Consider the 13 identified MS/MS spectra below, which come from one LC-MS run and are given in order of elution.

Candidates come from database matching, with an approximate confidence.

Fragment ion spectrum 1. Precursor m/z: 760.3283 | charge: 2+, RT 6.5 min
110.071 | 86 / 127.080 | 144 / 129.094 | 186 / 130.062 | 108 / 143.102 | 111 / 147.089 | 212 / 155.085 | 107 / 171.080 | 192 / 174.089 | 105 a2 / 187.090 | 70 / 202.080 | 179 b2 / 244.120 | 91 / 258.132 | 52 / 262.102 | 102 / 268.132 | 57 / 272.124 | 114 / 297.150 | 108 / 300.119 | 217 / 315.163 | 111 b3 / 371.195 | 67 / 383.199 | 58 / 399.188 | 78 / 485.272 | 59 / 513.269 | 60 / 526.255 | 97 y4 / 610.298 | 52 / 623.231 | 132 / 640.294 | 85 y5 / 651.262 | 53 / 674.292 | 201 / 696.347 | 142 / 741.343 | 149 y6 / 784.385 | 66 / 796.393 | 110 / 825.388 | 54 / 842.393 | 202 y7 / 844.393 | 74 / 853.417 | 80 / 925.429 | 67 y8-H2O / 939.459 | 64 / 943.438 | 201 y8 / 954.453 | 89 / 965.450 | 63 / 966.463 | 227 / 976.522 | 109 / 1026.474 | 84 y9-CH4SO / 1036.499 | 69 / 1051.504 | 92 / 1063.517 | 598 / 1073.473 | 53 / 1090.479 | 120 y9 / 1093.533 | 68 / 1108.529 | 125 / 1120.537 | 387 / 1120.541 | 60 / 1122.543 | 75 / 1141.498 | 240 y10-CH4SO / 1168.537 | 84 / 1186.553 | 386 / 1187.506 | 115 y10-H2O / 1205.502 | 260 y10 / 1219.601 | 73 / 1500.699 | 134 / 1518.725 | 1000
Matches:
  NSIDM(ox)TTTNSYEK | 90%
Modifications: oxidation on M5 | Monoisotopic mass: 1518.6508 Da | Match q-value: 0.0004 | Observed mass: 1518.642 Da

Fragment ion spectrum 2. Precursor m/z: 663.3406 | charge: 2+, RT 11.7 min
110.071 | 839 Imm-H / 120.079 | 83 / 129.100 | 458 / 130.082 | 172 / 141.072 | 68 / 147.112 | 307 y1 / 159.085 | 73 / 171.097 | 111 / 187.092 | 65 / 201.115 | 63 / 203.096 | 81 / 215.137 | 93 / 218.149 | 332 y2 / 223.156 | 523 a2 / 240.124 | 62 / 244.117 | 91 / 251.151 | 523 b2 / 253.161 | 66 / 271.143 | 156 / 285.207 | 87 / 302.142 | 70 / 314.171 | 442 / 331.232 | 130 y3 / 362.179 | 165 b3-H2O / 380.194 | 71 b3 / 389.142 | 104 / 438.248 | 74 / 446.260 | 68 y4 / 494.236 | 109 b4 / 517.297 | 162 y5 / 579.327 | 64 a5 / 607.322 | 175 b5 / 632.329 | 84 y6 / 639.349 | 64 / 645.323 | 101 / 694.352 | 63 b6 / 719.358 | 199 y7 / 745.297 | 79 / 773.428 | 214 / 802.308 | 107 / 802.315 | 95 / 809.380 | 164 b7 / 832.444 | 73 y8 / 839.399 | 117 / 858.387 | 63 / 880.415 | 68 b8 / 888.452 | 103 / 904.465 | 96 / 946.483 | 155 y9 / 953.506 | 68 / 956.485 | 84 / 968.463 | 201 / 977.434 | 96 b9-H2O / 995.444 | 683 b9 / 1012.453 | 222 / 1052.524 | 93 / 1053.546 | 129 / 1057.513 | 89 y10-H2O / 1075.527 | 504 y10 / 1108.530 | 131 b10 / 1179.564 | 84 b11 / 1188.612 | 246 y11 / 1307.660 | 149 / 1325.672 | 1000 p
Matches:
  HLENISDADIAK | 99%
Modifications: none | Monoisotopic mass: 1324.6623 Da | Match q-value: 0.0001 | Observed mass: 1324.667 Da

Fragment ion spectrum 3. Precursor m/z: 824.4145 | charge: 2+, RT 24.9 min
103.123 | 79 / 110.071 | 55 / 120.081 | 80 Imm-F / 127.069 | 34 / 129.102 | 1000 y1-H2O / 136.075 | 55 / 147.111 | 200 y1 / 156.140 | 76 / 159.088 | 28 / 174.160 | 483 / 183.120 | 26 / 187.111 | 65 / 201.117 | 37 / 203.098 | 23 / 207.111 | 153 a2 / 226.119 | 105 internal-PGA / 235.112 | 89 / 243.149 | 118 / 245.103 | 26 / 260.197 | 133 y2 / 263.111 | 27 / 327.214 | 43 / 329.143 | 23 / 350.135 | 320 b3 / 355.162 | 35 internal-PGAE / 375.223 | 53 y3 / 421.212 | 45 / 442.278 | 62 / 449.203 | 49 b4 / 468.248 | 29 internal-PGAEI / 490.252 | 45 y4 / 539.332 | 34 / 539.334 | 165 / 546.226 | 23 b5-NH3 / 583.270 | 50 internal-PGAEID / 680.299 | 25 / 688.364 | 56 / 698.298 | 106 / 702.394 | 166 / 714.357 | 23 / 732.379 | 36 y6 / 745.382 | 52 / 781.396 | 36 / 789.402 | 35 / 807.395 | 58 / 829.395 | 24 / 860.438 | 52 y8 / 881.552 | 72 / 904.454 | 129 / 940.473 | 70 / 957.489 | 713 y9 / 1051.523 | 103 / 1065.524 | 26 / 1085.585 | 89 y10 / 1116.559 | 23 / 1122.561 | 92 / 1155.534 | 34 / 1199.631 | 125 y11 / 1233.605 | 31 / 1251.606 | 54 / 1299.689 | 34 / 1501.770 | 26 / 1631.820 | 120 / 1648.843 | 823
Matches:
  SFDVNKPGAEIDDLK | 99%
Modifications: none | Monoisotopic mass: 1646.8152 Da | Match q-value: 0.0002 | Observed mass: 1646.814 Da

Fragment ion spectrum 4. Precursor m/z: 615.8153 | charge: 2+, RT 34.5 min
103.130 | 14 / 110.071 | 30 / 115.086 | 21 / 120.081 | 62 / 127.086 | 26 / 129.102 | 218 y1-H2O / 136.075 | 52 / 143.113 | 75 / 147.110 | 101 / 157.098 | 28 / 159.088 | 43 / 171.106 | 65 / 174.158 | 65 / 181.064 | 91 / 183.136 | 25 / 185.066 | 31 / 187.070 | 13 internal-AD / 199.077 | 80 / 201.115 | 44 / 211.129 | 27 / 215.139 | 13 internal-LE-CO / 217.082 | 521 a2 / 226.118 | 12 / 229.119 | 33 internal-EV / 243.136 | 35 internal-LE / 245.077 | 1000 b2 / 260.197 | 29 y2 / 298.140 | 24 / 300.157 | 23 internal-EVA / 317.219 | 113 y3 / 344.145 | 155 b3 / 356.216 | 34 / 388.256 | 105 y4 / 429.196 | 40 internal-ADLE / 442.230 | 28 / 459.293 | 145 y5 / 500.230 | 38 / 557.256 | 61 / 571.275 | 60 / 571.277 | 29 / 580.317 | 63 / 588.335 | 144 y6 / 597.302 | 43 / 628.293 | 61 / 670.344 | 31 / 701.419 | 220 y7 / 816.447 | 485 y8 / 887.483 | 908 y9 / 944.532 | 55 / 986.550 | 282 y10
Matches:
  DEVADLEAAGIK | 99%
Modifications: none | Monoisotopic mass: 1229.6139 Da | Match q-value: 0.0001 | Observed mass: 1229.616 Da

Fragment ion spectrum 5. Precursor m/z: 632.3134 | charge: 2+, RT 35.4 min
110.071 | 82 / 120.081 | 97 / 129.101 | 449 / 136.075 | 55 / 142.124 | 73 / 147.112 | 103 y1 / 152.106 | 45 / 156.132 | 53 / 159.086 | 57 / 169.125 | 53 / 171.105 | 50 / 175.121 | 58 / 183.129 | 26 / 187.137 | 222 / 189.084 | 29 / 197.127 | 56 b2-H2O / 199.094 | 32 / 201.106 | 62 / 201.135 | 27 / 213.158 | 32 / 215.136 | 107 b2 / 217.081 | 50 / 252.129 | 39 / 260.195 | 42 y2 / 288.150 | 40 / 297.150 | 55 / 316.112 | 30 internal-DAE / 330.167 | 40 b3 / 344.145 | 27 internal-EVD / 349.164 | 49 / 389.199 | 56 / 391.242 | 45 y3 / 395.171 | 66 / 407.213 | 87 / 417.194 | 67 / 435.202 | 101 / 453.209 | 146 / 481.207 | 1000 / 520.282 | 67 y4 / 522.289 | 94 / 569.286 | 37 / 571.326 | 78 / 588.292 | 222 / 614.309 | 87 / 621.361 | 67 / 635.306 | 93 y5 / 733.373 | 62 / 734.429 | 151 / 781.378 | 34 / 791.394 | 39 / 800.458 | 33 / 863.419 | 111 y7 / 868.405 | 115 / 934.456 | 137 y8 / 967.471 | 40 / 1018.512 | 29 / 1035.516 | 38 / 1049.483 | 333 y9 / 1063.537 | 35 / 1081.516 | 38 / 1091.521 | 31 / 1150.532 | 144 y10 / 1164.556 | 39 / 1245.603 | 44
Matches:
  LTDAEVDEMLK | 99%
Modifications: none | Monoisotopic mass: 1262.6064 Da | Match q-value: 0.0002 | Observed mass: 1262.612 Da

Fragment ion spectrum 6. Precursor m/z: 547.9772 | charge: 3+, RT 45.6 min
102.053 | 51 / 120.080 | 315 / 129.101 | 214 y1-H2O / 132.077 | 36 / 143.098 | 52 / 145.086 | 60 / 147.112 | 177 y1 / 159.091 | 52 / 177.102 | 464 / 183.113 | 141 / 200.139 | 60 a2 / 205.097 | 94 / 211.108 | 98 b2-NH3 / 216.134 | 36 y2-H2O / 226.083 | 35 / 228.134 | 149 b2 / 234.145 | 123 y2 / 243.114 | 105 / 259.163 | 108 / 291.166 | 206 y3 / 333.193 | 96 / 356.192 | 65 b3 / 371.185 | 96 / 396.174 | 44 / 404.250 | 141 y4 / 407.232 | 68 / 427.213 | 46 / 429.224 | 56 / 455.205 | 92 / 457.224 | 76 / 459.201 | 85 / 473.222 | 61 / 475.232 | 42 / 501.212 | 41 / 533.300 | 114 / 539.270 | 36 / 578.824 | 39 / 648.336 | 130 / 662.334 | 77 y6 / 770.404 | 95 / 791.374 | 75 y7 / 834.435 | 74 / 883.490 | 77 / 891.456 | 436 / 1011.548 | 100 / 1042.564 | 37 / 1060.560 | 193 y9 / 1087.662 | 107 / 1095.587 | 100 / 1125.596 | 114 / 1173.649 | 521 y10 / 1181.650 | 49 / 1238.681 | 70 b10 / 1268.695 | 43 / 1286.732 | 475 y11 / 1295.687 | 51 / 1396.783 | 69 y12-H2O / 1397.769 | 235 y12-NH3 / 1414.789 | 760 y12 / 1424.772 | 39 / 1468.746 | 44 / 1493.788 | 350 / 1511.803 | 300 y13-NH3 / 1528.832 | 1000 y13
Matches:
  LNQLLRIEEELGSK | 99%
Modifications: none | Monoisotopic mass: 1640.9097 Da | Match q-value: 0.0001 | Observed mass: 1640.910 Da

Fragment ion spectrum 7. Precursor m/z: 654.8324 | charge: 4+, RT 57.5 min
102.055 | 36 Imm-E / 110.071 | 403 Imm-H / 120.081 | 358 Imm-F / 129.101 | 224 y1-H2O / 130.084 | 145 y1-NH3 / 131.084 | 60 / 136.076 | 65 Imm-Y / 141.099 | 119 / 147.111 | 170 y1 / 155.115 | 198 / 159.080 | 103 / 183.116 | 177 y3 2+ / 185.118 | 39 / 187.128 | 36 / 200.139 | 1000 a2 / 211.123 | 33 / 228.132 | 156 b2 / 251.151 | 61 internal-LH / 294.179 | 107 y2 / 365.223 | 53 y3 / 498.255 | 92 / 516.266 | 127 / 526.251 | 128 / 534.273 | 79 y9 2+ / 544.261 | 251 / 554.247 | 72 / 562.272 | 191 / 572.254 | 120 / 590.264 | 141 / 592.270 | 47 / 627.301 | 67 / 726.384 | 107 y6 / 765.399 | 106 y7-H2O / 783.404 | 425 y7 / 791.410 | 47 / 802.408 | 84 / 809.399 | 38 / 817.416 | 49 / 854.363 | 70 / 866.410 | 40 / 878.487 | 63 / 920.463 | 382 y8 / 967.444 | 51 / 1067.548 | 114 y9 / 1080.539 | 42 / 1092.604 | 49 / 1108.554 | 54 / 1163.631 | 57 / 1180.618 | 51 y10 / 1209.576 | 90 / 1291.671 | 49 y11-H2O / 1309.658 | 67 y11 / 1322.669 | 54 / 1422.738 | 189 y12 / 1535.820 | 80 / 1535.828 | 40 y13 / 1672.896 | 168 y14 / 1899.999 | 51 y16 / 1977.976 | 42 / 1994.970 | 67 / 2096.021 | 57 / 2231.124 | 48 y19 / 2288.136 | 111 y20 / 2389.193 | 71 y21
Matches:
  NITGSDENLHILELFHGPTYAFK | 99%
Modifications: none | Monoisotopic mass: 2615.3020 Da | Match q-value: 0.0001 | Observed mass: 2615.300 Da

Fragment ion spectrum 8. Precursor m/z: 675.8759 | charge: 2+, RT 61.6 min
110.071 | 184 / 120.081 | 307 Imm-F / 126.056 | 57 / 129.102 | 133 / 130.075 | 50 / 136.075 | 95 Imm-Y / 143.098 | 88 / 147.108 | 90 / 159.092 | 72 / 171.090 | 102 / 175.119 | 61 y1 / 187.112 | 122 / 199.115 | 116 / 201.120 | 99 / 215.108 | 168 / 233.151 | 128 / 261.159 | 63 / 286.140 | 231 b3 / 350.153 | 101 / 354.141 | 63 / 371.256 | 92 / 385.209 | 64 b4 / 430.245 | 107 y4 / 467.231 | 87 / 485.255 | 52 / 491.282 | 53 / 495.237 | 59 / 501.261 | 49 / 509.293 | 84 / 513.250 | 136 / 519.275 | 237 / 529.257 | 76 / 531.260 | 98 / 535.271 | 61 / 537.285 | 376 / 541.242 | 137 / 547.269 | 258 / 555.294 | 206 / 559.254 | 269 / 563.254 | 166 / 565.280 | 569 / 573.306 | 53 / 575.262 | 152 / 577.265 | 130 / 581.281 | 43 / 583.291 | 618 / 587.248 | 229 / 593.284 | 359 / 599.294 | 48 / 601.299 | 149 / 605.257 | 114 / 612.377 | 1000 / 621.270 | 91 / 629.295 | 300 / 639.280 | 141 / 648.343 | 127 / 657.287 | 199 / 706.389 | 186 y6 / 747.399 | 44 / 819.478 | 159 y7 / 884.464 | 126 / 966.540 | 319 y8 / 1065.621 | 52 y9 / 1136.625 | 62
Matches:
  DVAVFILYPTGR | 99%
Modifications: none | Monoisotopic mass: 1349.7343 Da | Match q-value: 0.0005 | Observed mass: 1349.737 Da

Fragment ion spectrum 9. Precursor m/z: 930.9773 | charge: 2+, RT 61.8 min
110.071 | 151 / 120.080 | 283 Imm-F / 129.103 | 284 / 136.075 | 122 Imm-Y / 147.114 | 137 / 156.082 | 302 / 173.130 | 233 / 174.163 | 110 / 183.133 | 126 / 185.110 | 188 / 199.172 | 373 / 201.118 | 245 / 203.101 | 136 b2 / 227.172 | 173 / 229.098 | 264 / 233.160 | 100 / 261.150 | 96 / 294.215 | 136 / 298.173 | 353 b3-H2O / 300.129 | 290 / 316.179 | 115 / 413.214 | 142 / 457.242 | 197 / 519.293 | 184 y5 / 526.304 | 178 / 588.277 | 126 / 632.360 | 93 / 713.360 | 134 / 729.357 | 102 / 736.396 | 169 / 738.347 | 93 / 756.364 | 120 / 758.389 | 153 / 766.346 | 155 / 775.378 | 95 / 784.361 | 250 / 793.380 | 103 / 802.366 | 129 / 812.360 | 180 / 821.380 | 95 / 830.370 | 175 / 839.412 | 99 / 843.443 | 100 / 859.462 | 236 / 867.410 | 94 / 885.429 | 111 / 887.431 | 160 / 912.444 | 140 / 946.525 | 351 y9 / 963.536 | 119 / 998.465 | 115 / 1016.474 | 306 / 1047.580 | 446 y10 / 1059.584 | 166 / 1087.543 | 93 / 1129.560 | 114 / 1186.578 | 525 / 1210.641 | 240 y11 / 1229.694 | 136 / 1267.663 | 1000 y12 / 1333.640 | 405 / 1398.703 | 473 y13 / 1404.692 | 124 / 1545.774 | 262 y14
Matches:
  TTIFMGYTSNLISSGLR | 99%
Modifications: none | Monoisotopic mass: 1859.9451 Da | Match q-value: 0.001 | Observed mass: 1859.940 Da

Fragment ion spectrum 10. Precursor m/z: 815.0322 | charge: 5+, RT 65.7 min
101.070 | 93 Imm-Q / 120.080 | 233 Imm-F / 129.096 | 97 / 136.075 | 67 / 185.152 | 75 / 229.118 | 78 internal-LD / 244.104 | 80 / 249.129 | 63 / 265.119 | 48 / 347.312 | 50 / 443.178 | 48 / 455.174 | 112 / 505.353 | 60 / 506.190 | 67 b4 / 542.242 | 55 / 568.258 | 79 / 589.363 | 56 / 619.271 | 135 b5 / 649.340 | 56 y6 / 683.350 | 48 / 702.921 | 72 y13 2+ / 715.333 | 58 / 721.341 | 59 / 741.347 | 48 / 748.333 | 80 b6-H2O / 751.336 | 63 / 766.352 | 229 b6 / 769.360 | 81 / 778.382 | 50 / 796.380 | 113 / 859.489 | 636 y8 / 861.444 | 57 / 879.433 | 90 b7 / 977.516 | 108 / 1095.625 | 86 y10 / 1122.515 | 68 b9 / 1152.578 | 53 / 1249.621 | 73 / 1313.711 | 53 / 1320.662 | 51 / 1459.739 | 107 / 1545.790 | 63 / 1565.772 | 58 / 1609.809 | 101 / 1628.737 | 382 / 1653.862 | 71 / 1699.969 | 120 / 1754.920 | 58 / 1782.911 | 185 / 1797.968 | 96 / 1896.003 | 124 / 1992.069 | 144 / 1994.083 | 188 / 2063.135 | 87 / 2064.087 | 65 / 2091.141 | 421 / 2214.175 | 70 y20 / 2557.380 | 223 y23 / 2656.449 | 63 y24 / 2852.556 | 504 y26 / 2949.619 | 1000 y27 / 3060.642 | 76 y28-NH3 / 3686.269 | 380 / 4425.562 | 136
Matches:
  M(ox)TQELFLDQPPVVTELFNHDAPKPLVHVPLVSQTSK | 90%
Modifications: oxidation on M1 | Monoisotopic mass: 4070.1187 Da | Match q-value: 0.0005 | Observed mass: 4070.125 Da

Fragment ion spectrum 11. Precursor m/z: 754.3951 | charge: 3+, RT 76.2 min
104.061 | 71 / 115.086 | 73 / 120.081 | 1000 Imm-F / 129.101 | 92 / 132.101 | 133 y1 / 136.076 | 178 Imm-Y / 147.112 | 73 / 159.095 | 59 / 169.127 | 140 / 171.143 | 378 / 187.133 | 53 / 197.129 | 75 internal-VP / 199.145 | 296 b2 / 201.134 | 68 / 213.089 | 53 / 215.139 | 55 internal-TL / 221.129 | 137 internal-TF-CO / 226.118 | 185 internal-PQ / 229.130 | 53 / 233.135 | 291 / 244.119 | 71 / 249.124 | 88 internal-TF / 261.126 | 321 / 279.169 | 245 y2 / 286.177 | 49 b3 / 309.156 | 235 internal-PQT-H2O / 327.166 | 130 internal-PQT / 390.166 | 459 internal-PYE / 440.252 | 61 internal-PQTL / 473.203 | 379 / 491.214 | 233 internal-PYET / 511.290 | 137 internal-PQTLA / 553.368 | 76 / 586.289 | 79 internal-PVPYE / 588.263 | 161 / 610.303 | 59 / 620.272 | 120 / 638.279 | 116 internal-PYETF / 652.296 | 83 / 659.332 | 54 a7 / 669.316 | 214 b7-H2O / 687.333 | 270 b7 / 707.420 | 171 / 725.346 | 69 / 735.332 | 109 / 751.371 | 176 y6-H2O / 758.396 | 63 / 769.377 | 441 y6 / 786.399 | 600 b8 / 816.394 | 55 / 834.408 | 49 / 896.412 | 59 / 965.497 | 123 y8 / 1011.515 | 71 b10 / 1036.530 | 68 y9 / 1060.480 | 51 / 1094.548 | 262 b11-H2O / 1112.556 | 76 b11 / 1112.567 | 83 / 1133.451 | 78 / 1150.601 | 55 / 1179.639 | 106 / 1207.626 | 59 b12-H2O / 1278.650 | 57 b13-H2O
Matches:
  VVSTEGNVPQTLAPVPYETFI | 99%
Modifications: none | Monoisotopic mass: 2260.1627 Da | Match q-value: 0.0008 | Observed mass: 2260.163 Da

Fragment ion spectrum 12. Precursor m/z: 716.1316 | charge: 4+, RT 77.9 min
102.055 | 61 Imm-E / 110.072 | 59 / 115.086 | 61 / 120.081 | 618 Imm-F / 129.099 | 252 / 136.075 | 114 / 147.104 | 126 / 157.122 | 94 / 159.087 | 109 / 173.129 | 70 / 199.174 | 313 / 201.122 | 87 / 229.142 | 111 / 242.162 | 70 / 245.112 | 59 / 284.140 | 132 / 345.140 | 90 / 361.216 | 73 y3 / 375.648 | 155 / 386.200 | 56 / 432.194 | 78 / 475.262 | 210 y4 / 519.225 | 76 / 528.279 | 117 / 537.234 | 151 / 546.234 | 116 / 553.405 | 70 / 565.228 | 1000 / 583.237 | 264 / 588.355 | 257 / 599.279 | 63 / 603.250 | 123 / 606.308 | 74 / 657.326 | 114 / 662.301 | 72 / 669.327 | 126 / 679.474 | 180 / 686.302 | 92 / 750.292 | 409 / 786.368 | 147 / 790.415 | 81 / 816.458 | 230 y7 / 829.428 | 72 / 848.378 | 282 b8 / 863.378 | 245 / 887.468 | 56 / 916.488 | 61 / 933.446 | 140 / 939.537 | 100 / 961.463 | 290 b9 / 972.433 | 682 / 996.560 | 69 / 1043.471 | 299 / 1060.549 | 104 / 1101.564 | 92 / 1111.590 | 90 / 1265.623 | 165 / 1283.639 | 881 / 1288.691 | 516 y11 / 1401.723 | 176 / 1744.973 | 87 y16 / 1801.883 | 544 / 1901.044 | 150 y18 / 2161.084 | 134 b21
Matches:
  DKADVDGFLVGGASLKPEFVDIINSRV | 90%
Modifications: none | Monoisotopic mass: 2860.4971 Da | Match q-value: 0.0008 | Observed mass: 2860.497 Da

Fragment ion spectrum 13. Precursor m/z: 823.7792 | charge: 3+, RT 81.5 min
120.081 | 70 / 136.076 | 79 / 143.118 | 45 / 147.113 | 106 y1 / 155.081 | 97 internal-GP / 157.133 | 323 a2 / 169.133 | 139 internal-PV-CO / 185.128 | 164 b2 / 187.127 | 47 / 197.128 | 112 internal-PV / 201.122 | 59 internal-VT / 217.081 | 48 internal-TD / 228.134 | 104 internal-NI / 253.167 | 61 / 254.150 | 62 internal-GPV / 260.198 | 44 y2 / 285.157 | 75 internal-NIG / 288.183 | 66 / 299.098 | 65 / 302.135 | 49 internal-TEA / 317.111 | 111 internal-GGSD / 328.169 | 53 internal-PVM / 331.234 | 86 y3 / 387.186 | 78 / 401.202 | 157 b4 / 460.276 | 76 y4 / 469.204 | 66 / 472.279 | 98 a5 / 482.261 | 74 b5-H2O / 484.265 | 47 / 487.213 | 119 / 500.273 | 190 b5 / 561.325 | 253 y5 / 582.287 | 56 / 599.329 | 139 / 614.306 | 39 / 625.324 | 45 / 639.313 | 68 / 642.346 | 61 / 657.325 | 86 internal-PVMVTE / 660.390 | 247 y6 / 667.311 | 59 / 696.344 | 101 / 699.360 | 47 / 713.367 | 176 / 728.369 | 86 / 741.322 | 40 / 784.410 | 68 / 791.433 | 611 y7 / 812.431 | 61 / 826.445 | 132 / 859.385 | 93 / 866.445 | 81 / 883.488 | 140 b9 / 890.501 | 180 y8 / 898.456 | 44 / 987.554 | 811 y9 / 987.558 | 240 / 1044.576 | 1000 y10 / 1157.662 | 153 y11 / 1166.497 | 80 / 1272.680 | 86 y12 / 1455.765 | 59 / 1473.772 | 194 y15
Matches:
  AITDVVNIGIGGSDLGPVMVTEALK | 99%
Modifications: none | Monoisotopic mass: 2468.3196 Da | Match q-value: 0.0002 | Observed mass: 2468.316 Da

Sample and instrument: Proteins were subjected to digestion with trypsin.